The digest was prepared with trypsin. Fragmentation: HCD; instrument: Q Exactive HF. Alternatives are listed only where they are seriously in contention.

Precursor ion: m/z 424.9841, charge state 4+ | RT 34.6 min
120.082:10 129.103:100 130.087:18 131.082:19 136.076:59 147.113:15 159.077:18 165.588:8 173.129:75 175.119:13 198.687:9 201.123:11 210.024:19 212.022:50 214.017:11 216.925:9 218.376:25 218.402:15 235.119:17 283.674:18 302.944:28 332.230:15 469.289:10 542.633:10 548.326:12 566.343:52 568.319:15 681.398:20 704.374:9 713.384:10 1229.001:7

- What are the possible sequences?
  ASLSRPLNYEPHKGK (0.99)

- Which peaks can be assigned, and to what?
  129.103 y1-H2O; 130.087 y1-NH3; 131.082 a2; 136.076 immonium Y; 147.113 y1; 159.077 b2; 283.674 y5²⁺; 332.230 y3; 469.289 y4; 542.633 y14³⁺; 566.343 y5; 704.374 y12-H2O²⁺; 713.384 y12²⁺

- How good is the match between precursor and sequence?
  We calculate m/z 424.9837, so the error is +1.0 ppm.

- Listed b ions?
  b2.

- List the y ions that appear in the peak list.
  y1, y3, y4, y5, y12 and y14.